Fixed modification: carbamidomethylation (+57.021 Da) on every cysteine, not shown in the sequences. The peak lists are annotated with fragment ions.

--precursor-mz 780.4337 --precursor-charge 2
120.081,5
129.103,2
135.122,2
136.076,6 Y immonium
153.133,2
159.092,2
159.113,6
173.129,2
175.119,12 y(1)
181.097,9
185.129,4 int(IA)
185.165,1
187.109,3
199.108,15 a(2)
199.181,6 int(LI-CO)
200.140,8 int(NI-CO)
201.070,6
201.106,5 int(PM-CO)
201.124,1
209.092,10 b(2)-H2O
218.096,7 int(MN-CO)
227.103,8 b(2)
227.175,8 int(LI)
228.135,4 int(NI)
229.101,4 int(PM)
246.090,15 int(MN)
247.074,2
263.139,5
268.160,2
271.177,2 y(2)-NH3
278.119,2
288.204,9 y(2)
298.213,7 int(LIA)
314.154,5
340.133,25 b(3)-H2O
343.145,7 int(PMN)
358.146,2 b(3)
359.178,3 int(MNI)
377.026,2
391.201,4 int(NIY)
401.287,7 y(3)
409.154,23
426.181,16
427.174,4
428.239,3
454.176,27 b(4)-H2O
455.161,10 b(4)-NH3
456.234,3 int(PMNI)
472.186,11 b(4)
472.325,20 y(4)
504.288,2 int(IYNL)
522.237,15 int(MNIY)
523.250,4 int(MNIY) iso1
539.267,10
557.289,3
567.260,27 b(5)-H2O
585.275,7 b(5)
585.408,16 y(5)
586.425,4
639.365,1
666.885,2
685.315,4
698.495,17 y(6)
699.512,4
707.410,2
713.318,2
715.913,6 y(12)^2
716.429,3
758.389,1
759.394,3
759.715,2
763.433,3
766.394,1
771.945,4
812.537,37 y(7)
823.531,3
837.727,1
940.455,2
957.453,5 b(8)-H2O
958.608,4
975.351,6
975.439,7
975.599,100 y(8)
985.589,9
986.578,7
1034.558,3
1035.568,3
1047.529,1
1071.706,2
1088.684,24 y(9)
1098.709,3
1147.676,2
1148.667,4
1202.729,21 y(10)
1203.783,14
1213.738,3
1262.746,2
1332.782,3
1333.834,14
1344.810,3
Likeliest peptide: EPMNIYNLIAIIR, probability 0.99
Modified residues: none
Chemical formula: C71H118N18O19S
Share of listed intensity explained: 68%
Cleavages seen: 12 of 12
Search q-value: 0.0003
Species: Homo sapiens

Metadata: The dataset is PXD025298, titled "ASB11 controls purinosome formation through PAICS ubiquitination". Organism of origin: Homo sapiens. Sample conditions: material: kidney cells; treatment: proteasome inhibitor MG132; dose: 1 mM; time: 16 hours; medium: SILAC DMEM with 10% dialyzed fetal bovine serum; extract: K-ε-GG ubiquitin remnant peptide enrichment; method: SILAC (heavy Arg10/Lys6 vs light), Orbitrap Elite; silac mix: ASB11 overexpression (heavy) vs empty vector (light). Digestion was done with trypsin. Fragment ions were generated by HCD.